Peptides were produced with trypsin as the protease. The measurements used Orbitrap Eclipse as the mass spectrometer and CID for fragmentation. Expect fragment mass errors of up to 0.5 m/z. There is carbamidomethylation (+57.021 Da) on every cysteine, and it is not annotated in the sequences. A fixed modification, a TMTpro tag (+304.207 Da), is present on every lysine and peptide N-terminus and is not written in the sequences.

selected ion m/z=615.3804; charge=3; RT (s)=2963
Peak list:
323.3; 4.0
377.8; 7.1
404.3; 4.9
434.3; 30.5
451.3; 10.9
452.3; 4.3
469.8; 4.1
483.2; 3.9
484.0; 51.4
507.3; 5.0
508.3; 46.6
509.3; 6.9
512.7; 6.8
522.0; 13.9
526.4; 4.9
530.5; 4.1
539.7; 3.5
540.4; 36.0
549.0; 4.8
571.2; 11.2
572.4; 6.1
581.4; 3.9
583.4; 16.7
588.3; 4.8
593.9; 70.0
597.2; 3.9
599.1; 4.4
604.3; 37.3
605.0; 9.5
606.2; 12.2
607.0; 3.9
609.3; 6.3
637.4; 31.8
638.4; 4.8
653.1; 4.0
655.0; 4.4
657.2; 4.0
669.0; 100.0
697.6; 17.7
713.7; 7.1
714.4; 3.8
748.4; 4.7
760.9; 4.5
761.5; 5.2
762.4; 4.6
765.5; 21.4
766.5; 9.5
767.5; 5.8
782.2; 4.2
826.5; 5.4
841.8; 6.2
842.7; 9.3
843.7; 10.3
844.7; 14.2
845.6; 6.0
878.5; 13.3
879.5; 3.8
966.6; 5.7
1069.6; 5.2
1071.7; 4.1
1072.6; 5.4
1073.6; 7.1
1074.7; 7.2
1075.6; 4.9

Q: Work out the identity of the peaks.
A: 377.8 b4++ | 434.3 b5++ | 451.3 y1+ | 452.3 y1+ iso1 | 484.0 b6++ | 508.3 y2+ | 509.3 y2+ iso1 | 540.4 b7++ | 604.3 b8++ | 637.4 y3+ | 638.4 y3+ iso1 | 669.0 b9++ | 697.6 b10++ | 748.4 y4-NH3+ | 765.5 y4+ | 766.5 y4+ iso1 | 878.5 y5+ | 879.5 y5+ iso1 | 966.6 b6+

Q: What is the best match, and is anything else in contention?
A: AHQILVLQEGK (prob. 99%)

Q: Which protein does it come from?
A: Antigen peptide transporter 2 (TAP2, Q03519), residues 669 to 679.

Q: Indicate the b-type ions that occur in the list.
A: b4, b5, b6, b7, b8, b9 and b10.

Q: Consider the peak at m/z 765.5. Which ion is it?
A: m/z: 765.5 | Ion: y4+ | Description: the last 4 residues (QEGK), charge 1+